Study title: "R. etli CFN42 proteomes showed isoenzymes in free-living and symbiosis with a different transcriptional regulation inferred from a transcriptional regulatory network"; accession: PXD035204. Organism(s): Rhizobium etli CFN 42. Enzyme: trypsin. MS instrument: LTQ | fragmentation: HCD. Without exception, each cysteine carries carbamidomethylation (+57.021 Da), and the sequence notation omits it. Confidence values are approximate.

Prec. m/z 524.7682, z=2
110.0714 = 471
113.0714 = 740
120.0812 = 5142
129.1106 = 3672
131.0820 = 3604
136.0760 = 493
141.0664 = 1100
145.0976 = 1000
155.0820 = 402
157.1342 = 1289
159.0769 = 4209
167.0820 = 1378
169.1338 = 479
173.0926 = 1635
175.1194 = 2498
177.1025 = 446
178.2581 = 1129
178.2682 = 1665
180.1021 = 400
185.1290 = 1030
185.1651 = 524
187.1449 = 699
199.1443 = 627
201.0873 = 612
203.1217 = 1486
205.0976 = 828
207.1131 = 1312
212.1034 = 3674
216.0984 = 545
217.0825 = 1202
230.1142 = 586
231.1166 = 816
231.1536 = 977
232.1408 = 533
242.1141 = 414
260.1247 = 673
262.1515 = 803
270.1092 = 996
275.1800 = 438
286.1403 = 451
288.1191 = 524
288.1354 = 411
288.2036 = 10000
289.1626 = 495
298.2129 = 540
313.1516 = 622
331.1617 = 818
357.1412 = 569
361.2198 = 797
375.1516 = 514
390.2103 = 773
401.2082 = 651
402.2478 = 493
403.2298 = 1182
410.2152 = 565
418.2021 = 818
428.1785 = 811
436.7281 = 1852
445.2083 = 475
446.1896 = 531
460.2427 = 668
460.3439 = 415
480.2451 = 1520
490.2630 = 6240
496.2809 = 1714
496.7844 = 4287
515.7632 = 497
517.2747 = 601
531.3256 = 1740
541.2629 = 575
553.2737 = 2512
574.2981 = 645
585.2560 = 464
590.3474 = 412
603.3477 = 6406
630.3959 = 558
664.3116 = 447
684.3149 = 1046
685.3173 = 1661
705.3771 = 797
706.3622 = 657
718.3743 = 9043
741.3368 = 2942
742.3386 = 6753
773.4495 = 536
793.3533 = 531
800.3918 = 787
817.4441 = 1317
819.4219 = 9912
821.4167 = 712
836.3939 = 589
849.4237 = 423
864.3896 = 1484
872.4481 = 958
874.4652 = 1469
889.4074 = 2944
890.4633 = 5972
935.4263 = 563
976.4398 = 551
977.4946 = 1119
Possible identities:
#1 ASATDISDLR (prob. 99%)
Elemental formula: C42H73N13O18
Precursor error: +2.1 ppm
Share of listed intensity explained: 52%
Bonds covered: 9 of 9
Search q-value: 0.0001
Measured neutral mass: 1047.522 Da
Assigned peaks: 131.0820: a2, 141.0664: b2-H2O, 145.0976: AT-CO internal, 155.0820: AT-H2O internal, 159.0769: b2, 173.0926: AT internal, 175.1194: y1, 212.1034: b3-H2O, 217.0825: TD internal, 230.1142: b3, 242.1141: SAT-H2O internal, 260.1247: SAT internal, 270.1092: ATD-H2O internal, 288.1191: ATD internal, 288.2036: y2, 313.1516: b4-H2O, 331.1617: b4, 375.1516: SATD internal, 401.2082: y7-H2O 2+, 403.2298: y3, 410.2152: y7 2+, 428.1785: b5-H2O, 436.7281: y8-H2O 2+, 446.1896: b5, 480.2451: y9-H2O 2+, 490.2630: y4, 515.7632: parent-H2O 2+, 541.2629: b6-H2O, 603.3477: y5, 718.3743: y6, 819.4219: y7, 872.4481: y8-H2O, 890.4633: y8, 977.4946: y9